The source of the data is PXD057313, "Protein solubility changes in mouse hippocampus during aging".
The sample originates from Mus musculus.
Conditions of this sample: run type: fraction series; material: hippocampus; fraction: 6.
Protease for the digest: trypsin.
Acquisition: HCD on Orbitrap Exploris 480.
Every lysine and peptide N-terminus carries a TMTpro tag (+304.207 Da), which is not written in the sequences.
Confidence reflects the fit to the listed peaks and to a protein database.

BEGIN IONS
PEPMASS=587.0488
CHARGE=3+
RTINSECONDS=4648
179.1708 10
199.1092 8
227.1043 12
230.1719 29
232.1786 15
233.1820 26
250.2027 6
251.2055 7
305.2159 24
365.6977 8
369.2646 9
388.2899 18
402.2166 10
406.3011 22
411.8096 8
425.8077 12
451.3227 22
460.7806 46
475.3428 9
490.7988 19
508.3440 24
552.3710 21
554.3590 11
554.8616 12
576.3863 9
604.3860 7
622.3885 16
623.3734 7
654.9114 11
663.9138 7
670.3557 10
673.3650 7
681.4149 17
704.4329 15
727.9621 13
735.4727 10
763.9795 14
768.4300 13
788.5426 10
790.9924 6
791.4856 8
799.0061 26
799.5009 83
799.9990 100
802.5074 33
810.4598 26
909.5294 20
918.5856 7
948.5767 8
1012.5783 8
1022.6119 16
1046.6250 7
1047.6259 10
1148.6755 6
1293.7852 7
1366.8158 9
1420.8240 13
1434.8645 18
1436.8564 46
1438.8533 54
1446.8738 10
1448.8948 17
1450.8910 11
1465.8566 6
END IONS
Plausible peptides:
1) KLVEETK 99%
PTMs: only the fixed ones
Calculated mass: 1758.1073 Da
Mass error: +9.8 ppm
Cleavages seen: 6 of 6
Observed mass: 1758.125 Da
Interpreted peaks: 305.22 = cleaved tag, 369.26 = b1++, 425.81 = b2++, 451.32 = y1+, 475.34 = b3++, 552.37 = y2+, 604.39 = b5++, 654.91 = b6++, 681.41 = y3+, 810.46 = y4+, 909.53 = y5+, 1022.61 = y6+